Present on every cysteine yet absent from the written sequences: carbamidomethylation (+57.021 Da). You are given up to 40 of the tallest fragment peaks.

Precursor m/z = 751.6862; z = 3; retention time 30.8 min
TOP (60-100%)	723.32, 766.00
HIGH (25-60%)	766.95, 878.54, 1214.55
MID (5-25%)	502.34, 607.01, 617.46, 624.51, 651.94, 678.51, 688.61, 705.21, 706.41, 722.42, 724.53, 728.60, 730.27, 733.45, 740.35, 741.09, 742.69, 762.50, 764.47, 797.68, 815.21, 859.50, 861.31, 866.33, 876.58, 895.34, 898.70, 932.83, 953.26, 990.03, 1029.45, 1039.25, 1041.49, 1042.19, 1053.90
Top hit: M[Oxidation]KYGQVPGYGDYNFDIGGQK, probability 99%
Calculated mass: 2252.0208 Da; Precursor error: +7.1 ppm; Matched intensity: 47%; Bonds covered: 7 of 19; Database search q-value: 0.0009; Order not fixed by the main ion series: M1-V6, P7-D11, G17-K20
Labelled peaks: 502.34 [y5]; 607.01 [b11^2]; 617.46 [y6]; 723.32 [b6]; 764.47 [y7]; 766.00 [y14^2]; 859.50 [b8-18]; 876.58 [b15^2]; 878.54 [y8]; 932.83 [b16^2]; 1041.49 [y9]; 1053.90 [b19^2 or y19^2]

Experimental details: The sample is from Lactiplantibacillus plantarum WCFS1. Sample conditions: strain: WCFS1; material: culture supernatant proteins; medium: chemically defined medium; extract: TCA precipitation, SDS-PAGE gel slices; genotype: lgt deletion mutant; fraction: gel slice 5. Peptides were generated by digestion with trypsin. These are CID spectra acquired on LTQ Orbitrap. Low-resolution MS/MS; allow 0.5 m/z on fragment masses.